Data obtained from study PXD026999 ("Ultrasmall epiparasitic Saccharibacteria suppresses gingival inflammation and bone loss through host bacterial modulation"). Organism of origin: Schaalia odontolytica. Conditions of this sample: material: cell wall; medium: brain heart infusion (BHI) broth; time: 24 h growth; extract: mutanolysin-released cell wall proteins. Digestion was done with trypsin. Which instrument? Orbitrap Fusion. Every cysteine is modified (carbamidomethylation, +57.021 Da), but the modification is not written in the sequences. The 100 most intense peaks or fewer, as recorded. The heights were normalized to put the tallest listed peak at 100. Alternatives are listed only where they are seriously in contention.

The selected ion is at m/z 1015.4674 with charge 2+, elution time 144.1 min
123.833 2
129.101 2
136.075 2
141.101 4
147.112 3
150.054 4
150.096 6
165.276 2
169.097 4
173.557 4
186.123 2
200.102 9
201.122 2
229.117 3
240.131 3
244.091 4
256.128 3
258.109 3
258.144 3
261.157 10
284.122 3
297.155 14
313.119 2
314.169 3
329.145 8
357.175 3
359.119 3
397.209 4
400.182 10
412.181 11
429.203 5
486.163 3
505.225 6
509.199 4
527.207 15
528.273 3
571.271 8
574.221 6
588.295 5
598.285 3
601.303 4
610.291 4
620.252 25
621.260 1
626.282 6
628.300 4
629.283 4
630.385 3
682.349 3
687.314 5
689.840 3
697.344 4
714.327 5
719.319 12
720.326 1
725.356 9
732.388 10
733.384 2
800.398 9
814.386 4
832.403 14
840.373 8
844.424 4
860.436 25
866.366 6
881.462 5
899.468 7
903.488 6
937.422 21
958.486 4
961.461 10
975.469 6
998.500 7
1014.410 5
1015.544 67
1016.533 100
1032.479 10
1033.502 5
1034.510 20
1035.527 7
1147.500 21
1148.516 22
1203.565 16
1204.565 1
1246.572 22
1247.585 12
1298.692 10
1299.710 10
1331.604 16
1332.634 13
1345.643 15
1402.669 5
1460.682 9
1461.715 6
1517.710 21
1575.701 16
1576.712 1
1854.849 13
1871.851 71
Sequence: SAPAQDDVVDAEIVDEDNK (0.99)
Chemical formula: C83H132N22O37
Theoretical neutral mass: 2028.9124 Da
Matched intensity: 33%
Cleavages seen: 14 of 18
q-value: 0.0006
Specificity: one end was not made by the enzyme
Fragment matches: y1 147.11, y2 261.16, y4 505.23, y5 620.25, y6 719.32, y7 832.40, y9 1032.48, y10 1147.50, y11 1246.57, y12 1345.64, y13 1460.68, y14 1575.70, y17 1871.85, b3 256.13, y1-H2O 129.10, y7-H2O 814.39, APA internal 240.13, PAQ internal 297.16, DVV internal 314.17, QDD internal 359.12, PAQD internal 412.18, PAQDD internal 527.21, y5 isotope 621.26, y6 isotope 720.33, y11 isotope 1247.59, y14 isotope 1576.71